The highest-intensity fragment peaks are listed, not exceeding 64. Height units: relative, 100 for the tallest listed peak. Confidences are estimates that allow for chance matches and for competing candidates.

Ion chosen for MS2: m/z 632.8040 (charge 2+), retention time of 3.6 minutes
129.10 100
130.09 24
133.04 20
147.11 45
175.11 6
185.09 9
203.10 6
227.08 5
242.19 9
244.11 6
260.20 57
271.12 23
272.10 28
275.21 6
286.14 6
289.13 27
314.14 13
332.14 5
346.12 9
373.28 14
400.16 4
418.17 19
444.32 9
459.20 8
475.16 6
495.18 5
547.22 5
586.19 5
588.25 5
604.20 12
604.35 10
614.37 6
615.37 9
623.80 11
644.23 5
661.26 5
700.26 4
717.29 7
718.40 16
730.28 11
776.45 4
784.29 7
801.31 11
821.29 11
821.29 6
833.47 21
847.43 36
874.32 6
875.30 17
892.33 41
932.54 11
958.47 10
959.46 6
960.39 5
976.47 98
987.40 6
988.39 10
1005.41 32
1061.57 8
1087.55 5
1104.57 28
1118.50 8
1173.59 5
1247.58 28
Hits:
- C[+57.0215]KEENC[+57.0215]AILK	secure
Mods: carbamidomethylation on C1 and carbamidomethylation on C6; Elemental formula: C51H89N15O18S2; Theoretical neutral mass: 1263.5951 Da; Intensity explained: 76%; Bond coverage: 9 of 9; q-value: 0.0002; Observed mass: 1263.593 Da
Fragment annotation: 129.10 [y1-H2O+], 130.09 [y1-NH3+], 133.04 [a1+], 147.11 [y1+], 242.19 [y2-H2O+], 260.20 [y2+], 271.12 [b2-H2O+], 272.10 [b2-NH3+], 289.13 [b2+], 346.12 [NC[+57.0215]A internal], 373.28 [y3+], 400.16 [b3-H2O+], 418.17 [b3+], 444.32 [y4+], 459.20 [NC[+57.0215]AI internal], 475.16 [ENC[+57.0215]A internal], 547.22 [b4+], 604.35 [y5+], 623.80 [prec-H2O++], 644.23 [b5-NH3+], 661.26 [b5+], 718.40 [y6+], 821.29 [b6+], 847.43 [y7+], 874.32 [b7-H2O+], 875.30 [b7-NH3+], 892.33 [b7+], 958.47 [y8-H2O+], 959.46 [y8-NH3+], 976.47 [y8+], 987.40 [b8-H2O+], 988.39 [b8-NH3+], 1005.41 [b8+], 1087.55 [y9-NH3+], 1104.57 [y9+], 1118.50 [b9+]

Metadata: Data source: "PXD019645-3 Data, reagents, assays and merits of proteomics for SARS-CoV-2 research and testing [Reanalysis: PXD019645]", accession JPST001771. The study provides deep proteomes of cell line models used in SARS-CoV-2 research (Calu-3, Caco-2, ACE2-transfected A549, Vero E6) and follows proteome changes upon SARS-CoV-2 infection of Vero E6 cells. It also builds spectral libraries for DIA and PRM assays of viral proteins. Digestion of the proteins employed trypsin. The instrument was Orbitrap Fusion Lumos.